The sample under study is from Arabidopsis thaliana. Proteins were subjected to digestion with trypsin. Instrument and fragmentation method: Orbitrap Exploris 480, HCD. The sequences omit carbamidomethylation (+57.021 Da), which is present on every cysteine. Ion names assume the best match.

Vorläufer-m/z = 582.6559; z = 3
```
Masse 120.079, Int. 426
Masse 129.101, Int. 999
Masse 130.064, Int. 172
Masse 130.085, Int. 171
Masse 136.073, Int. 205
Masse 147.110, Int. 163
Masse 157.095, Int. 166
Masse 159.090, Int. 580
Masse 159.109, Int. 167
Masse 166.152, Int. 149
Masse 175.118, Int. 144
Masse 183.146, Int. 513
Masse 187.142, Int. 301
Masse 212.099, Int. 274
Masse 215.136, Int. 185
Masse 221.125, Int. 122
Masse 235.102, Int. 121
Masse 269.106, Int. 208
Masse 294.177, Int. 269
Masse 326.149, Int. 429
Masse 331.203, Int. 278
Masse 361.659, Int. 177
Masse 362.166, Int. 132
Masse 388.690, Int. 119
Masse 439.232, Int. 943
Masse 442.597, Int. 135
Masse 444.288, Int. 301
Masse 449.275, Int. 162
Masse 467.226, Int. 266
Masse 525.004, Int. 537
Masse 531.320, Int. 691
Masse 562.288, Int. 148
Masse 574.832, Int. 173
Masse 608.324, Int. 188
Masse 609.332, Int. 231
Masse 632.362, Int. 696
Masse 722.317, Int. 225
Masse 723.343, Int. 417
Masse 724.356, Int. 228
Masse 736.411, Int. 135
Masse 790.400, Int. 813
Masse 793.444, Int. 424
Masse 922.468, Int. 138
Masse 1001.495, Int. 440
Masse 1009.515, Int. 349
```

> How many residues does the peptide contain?
15 amino acid residues.

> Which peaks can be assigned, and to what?
136.07 imm. Y; 175.12 y1; 331.20 y3; 444.29 y4; 531.32 y5; 562.29 b4; 608.32 b10²⁺; 632.36 y6; 790.40 b6; 1001.50 b8

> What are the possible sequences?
{"YRIELDPNLTSLVGR": "firm"}

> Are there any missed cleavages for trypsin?
The enzyme failed to cut after R2, giving a count of 1.

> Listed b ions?
b4, b6, b8 and b10.

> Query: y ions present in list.
y1, y3, y4, y5 and y6.